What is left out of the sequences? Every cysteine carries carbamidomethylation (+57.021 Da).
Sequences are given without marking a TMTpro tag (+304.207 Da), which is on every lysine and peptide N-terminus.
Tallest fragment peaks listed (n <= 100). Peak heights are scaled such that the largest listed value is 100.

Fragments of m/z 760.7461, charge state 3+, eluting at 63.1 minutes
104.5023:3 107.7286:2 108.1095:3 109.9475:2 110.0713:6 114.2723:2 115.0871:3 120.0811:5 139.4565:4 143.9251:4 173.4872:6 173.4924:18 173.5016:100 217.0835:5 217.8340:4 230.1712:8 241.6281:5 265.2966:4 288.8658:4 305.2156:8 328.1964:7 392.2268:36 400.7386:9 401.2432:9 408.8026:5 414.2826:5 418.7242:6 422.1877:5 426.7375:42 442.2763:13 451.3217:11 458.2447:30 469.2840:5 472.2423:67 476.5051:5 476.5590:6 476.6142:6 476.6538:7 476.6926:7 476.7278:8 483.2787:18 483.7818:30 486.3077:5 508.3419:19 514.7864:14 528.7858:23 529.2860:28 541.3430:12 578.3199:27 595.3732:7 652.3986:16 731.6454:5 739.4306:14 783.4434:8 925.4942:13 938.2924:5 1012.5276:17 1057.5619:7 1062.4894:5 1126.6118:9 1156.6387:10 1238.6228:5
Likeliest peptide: HVNQCIVISGESGSGK
Reliability: near certain
Mods: only the fixed ones | Error: -1.1 ppm | Share of listed intensity explained: 43% | Bonds covered: 14 of 15 | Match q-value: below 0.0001 | Protein's organism: Mus musculus | Precursor neutral mass: 2279.216 Da
Fragment matches:
- 451.32: y(1)
- 508.34: y(2)
- 595.37: y(3)
- 652.40: y(4)
- 739.43: y(5)
- 925.49: y(7)
- 1012.53: y(8)
- 442.28: b(1)
- 541.34: b(2)
- 328.20: b(3) 2+
- 783.44: b(4)
- 392.23: b(4) 2+
- 472.24: b(5) 2+
- 528.79: b(6) 2+
- 578.32: b(7) 2+
- 414.28: a(1)
- 110.07: imm H
- 305.22: cleaved tag
- 529.29: b(6) 2+ 13C

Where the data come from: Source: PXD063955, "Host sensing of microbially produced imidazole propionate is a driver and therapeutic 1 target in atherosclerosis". Derived from Mus musculus. The sample was digested using trypsin. Mass spectrometer: Orbitrap Fusion. Fragmentation method: HCD.